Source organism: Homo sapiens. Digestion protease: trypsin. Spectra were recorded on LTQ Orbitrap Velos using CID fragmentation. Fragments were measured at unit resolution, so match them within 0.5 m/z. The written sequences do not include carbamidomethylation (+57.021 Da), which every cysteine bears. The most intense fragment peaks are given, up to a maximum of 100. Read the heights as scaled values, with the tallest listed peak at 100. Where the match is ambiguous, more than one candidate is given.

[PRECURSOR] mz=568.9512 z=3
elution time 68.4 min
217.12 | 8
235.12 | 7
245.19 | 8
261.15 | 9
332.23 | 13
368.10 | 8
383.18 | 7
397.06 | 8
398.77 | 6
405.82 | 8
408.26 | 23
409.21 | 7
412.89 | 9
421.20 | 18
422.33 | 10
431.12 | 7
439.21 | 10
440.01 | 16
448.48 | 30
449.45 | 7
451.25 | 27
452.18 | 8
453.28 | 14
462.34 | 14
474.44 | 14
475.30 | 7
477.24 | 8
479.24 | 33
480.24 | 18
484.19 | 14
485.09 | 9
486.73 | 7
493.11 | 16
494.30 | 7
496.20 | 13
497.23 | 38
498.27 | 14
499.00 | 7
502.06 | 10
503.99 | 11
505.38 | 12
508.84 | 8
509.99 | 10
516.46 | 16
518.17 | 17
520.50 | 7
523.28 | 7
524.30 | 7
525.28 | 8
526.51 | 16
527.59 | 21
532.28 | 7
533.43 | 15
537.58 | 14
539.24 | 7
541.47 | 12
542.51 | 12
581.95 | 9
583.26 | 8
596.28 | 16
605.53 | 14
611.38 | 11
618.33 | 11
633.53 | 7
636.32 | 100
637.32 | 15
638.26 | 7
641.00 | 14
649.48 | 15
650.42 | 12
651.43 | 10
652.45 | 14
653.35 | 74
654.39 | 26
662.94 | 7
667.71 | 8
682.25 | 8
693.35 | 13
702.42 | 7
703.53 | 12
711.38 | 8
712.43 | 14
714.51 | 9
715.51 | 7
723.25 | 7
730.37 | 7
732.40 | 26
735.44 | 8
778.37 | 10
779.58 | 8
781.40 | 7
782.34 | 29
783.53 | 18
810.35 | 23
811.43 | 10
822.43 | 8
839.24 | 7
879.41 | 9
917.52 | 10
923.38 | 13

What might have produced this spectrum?
VCHLGDQLEGVNTPR(+10) (0.99)

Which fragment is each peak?
383.18 y3
397.06 b3
405.82 b7++
448.48 y8++
462.34 b8++
479.24 y4-H2O
497.23 y4
498.27 y4 13C
539.24 a5
596.28 y5
636.32 y6-NH3
637.32 y6-NH3 13C
653.35 y6
654.39 y6 13C
682.25 b6
712.43 b13++
723.25 y13++
782.34 y7
783.53 y7 13C
810.35 b7
811.43 b7 13C
923.38 b8